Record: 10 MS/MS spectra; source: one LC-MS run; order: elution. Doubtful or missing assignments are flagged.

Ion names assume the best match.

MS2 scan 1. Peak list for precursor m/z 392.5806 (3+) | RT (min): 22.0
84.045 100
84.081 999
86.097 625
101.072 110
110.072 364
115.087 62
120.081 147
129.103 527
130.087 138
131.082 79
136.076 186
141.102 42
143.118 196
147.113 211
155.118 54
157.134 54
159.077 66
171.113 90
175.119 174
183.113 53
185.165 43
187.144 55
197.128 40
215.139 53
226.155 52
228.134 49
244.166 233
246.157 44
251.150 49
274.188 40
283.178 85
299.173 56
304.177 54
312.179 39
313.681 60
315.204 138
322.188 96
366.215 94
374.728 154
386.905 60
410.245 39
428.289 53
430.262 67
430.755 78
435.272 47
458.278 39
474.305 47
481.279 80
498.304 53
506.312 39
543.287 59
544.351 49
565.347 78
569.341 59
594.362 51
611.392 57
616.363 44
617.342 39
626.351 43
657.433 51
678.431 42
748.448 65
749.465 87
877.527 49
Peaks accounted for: 84.045 imm Q-NH3, 84.081 imm K-NH3, 86.097 imm L/I, 101.072 imm Q, 110.072 imm H, 129.103 y1-H2O+, 130.087 y1-NH3+, 141.102 b3-H2O++, 143.118 internal AV-CO, 147.113 y1+, 171.113 internal AV, 183.113 b2-NH3+, 226.155 y2-H2O+, 228.134 internal VQ, 244.166 y2+, 251.150 internal IH, 283.178 y5++, 299.173 internal AVQ, 315.204 y3+, 322.188 internal AIH, 366.215 b7-NH3++, 374.728 b7++, 386.905 prec-NH3+++, 410.245 b4-NH3+, 428.289 y4+, 430.755 y8-NH3++, 435.272 internal AIHI, 458.278 b9-NH3++, 481.279 b5-NH3+, 498.304 b5+, 506.312 b10-H2O++, 565.347 y5+, 594.362 b6-NH3+, 611.392 b6+, 678.431 y6+, 748.448 b7+, 749.465 y7+, 877.527 y8+
Best candidate: KAVQAIHIAPK (confident)
Elemental formula: C54H94N16O13
Monoisotopic mass: 1174.7186 Da
Error: +1.1 ppm
Explained intensity: 76%

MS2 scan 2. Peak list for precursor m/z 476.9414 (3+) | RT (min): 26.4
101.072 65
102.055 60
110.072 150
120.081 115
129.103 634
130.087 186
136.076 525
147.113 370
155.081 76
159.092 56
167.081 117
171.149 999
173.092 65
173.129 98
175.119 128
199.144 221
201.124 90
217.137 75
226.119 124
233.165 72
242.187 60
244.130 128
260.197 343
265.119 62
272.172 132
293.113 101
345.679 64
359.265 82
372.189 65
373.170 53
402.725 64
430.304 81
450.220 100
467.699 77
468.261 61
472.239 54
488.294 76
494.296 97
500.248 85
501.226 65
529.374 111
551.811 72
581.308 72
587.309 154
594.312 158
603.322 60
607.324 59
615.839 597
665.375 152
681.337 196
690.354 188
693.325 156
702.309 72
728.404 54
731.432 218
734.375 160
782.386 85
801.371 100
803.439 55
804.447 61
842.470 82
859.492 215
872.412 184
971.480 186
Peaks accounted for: 101.072 imm Q, 129.103 y1-H2O+, 130.087 y1-NH3+, 147.113 y1+, 171.149 a2+, 199.144 b2+, 242.187 y2-H2O+, 244.130 internal DK, 260.197 y2+, 359.265 y3+, 372.189 internal DKQ, 373.170 internal SDVA, 430.304 y4+, 494.296 y9++, 529.374 y5+, 551.811 y10++, 607.324 y12-NH3++, 615.839 y12++, 665.375 y13++, 731.432 y7+, 842.470 y8-NH3+, 859.492 y8+
Best candidate: VVGADKQSDVAVLK (confident)
Elemental formula: C62H109N17O21
Monoisotopic mass: 1427.7984 Da
Error: +2.8 ppm
Explained intensity: 51%

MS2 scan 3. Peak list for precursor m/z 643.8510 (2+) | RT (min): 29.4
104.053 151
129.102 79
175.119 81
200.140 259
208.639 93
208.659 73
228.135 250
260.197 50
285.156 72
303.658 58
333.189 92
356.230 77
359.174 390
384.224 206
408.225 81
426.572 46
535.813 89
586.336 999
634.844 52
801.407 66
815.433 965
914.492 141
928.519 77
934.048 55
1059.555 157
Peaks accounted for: 104.053 imm M, 175.119 y1+, 200.140 a2+, 228.135 b2+, 333.189 y3+, 359.174 b3+, 408.225 y8++, 634.844 prec-H2O++, 815.433 y8+, 928.519 y9+, 1059.555 y10+
Best candidate: NLMIPAKADGTR (probable)
Elemental formula: C54H95N17O17S
Monoisotopic mass: 1285.6813 Da
Error: +4.8 ppm
Explained intensity: 55%

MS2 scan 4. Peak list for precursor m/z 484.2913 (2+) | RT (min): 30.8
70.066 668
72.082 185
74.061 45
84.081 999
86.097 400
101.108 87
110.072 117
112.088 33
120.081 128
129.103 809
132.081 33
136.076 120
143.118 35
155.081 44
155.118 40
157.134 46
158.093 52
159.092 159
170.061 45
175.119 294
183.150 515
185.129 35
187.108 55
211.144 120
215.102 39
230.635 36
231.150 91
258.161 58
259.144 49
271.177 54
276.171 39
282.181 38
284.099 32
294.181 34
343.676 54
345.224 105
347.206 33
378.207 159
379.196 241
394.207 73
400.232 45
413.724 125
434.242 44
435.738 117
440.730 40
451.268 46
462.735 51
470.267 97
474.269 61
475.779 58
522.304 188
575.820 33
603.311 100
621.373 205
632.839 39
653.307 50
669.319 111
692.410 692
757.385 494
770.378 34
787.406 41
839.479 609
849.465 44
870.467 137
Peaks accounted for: 72.082 imm V, 84.081 imm K-NH3, 86.097 imm L/I, 101.108 a1+, 112.088 imm R-NH3, 120.081 imm F, 136.076 imm Y, 158.093 y1-NH3+, 175.119 y1+, 258.161 b2-H2O+, 259.144 b2-NH3+, 271.177 y2-NH3+, 276.171 b2+, 347.206 b3+, 434.242 y3-NH3+, 451.268 y3+, 475.779 prec-NH3++, 522.304 y4+, 621.373 y5+, 692.410 y6+, 839.479 y7+
Best candidate: KFAVAYLR (confident)
Elemental formula: C47H74N12O10
Monoisotopic mass: 966.5651 Da
Error: +3.1 ppm
Explained intensity: 45%

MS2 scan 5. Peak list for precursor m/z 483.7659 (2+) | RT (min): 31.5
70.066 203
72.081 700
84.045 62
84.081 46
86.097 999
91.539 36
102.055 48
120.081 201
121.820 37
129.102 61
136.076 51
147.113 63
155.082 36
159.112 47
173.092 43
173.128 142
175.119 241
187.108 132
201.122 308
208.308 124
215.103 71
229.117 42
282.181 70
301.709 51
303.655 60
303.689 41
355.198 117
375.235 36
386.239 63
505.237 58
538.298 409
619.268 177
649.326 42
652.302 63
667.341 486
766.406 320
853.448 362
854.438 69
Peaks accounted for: 72.081 imm V, 84.045 imm E-H2O, 86.097 imm L/I, 102.055 imm E, 136.076 imm Y, 159.112 internal SV-CO, 173.128 a2+, 175.119 y1+, 187.108 internal SV, 201.122 b2+, 229.117 internal VE, 282.181 b3-H2O+, 375.235 y3+, 538.298 y4+, 649.326 y5-H2O+, 667.341 y5+, 766.406 y6+, 853.448 y7+
Best candidate: LSVEYTVR (confident)
Elemental formula: C43H71N11O14
Monoisotopic mass: 965.5182 Da
Error: -1.0 ppm
Explained intensity: 74%

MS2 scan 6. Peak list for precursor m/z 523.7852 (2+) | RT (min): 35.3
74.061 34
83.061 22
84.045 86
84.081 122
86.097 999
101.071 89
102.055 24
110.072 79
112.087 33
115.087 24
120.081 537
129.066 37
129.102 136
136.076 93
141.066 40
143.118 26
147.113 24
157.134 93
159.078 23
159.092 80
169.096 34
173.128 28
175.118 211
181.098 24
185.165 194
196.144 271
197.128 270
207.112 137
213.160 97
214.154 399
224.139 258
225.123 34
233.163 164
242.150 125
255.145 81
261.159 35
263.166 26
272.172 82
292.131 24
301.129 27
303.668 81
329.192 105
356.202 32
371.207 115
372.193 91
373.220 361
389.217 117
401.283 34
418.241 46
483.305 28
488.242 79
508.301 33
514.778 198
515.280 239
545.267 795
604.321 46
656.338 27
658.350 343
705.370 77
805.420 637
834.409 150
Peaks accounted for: 74.061 imm T, 84.045 imm Q-NH3, 86.097 imm L/I, 101.071 a1+, 112.087 imm R-NH3, 120.081 imm F, 175.118 y1+, 214.154 a2+, 224.139 b2-H2O+, 225.123 b2-NH3+, 233.163 internal LF-CO, 242.150 b2+, 255.145 y2-NH3+, 261.159 internal LF, 272.172 y2+, 371.207 b3-H2O+, 372.193 b3-NH3+, 373.220 y3+, 389.217 b3+, 488.242 y4+, 514.778 prec-H2O++, 515.280 prec-H2O++ isotope, 545.267 y5+, 656.338 b6-H2O+, 658.350 y6+, 805.420 y7+
Best candidate: QLFIGDTPR (confident)
Elemental formula: C47H75N13O14
Monoisotopic mass: 1045.5556 Da
Error: +0.2 ppm
Explained intensity: 70%

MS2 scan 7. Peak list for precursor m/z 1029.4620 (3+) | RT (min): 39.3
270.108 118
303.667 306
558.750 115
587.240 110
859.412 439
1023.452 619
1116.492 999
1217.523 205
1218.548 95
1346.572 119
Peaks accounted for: 270.108 internal PGD, 558.750 y10++, 859.412 y8+, 1023.452 b9+, 1116.492 y10+, 1217.523 y11+, 1346.572 y12+
Best candidate: AKEYDSDTIPGDYATLETPC(+57.02)PNC(+57.02)GGQVK (possible)

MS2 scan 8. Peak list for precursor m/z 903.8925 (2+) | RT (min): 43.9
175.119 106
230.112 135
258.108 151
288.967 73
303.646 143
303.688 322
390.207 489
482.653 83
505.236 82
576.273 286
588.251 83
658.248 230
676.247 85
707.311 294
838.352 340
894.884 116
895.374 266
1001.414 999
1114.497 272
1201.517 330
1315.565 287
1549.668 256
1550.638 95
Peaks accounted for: 175.119 y1+, 230.112 a2+, 258.108 b2+, 390.207 y4+, 505.236 y5+, 576.273 y6+, 588.251 b5-H2O+, 676.247 b6-NH3+, 707.311 y7+, 838.352 y8+, 894.884 prec-H2O++, 895.374 prec-NH3++, 1001.414 y9+, 1114.497 y10+, 1201.517 y11+, 1315.565 y12+, 1549.668 y14+
Best candidate: QESFNSIYMMADSGAR (confident)
Elemental formula: C75H115N21O27S2
Monoisotopic mass: 1805.7713 Da
Error: -0.5 ppm
Explained intensity: 83%

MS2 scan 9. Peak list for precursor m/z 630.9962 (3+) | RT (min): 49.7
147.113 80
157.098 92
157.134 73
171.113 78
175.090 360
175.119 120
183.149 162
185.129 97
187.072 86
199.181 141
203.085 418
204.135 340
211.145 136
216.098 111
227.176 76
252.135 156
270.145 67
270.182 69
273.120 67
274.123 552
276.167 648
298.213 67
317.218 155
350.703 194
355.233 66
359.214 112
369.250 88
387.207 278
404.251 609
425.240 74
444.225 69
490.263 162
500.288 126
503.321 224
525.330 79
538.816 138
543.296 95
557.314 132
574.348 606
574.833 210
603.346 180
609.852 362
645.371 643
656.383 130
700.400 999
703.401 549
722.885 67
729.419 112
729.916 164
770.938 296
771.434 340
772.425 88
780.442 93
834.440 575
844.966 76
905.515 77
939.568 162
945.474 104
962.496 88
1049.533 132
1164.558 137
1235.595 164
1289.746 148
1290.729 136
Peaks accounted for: 147.113 y1+, 157.098 internal GV, 157.134 internal AL-CO, 171.113 internal LG, 175.090 a2+, 185.129 internal AL, 187.072 internal AD, 199.181 internal LL-CO, 203.085 b2+, 204.135 y2+, 216.098 internal SQ, 227.176 internal LL, 270.182 internal LGV, 274.123 b3+, 298.213 internal ALL, 317.218 y3+, 355.233 internal ALLG, 359.214 a4+, 387.207 b4+, 404.251 y4+, 500.288 b5+, 503.321 y5+, 557.314 b6+, 656.383 b7+, 703.401 y7+, 834.440 y8+, 945.474 y9-NH3+, 962.496 y9+, 1049.533 y10+, 1164.558 y11+, 1235.595 y12+
Best candidate: AMALLGVADSQMEAVSLGK (confident)
Elemental formula: C80H139N21O27S2
Monoisotopic mass: 1889.9591 Da
Error: +4.1 ppm
Explained intensity: 47%
Further peaks fit a co-eluting peptide: LVRDTLLQHAAAPATFLPLVDTR, charge 4, m/z 630.36; its peaks: 175.119 y1+, 276.167 y2+, 490.263 y4+, 603.346 y5+, 700.400 y6+, 939.568 b8+

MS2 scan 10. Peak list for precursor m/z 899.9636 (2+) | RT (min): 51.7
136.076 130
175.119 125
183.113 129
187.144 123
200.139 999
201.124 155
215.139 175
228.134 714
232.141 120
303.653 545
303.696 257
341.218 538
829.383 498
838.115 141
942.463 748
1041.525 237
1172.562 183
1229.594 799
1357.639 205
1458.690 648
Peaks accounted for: 136.076 imm Y, 175.119 y1+, 187.144 internal LT-CO, 200.139 a2+, 215.139 internal LT, 228.134 b2+, 341.218 b3+, 829.383 y6+, 942.463 y7+, 1041.525 y8+, 1172.562 y9+, 1229.594 y10+, 1357.639 y11+, 1458.690 y12+
Best candidate: NLLTQGMVLNETFYR (confident)
Elemental formula: C80H127N21O24S
Monoisotopic mass: 1797.9084 Da
Error: +2.4 ppm
Explained intensity: 82%

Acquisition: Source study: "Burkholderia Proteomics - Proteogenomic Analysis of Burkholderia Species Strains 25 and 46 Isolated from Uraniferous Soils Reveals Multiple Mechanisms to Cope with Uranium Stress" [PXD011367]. Derived from Burkholderia sp. H5.7(2011). Two Burkholderia strains isolated from uranium-contaminated soil were grown in microcosms with or without uranyl nitrate to study how they cope with uranium stress. Cell proteomes from treated and untreated cultures at day 1, the time of maximum uranium depletion, were compared by label-free shotgun proteomics alongside genome sequencing. Sample details: strain: SRS-46; genome: SAMN08567954; material: cells; treatment: untreated (no uranium); dose: 0 µM uranium; time: 1 day; medium: 4 M medium with 0.04% yeast extract. Proteins were proteolysed with trypsin. MS/MS acquired on Q Exactive.